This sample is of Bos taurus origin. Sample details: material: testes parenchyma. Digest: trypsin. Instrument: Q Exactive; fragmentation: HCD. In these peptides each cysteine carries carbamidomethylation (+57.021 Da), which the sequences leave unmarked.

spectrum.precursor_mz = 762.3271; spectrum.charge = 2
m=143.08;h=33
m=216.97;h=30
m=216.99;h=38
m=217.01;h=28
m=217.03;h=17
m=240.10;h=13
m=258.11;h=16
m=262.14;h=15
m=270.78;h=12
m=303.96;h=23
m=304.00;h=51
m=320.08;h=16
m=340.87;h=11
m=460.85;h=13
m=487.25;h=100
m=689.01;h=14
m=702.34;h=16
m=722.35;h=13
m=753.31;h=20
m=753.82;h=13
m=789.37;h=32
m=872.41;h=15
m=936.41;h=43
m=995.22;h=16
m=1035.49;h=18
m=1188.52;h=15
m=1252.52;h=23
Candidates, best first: {"AAEGCVM[Oxidation]SSQPQDK": "confident"}
Mods: oxidation on M7; Chemical formula: C59H98N18O25S2; Matched intensity: 52%; Bonds covered: 8 of 13; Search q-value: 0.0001; Protein's organism: Bos taurus; Residues whose order the peaks leave open: G4-C5, S9-Q10, P11-Q12, D13-K14
What each peak is: 143.08 [b2] | 240.10 [int. AEG-H2O] | 258.11 [int. AEG] | 262.14 [y2] | 487.25 [y4] | 702.34 [y6] | 753.82 [prec-NH3^2] | 789.37 [y7] | 872.41 [y8-CH4SO] | 936.41 [y8] | 1035.49 [y9] | 1252.52 [y11]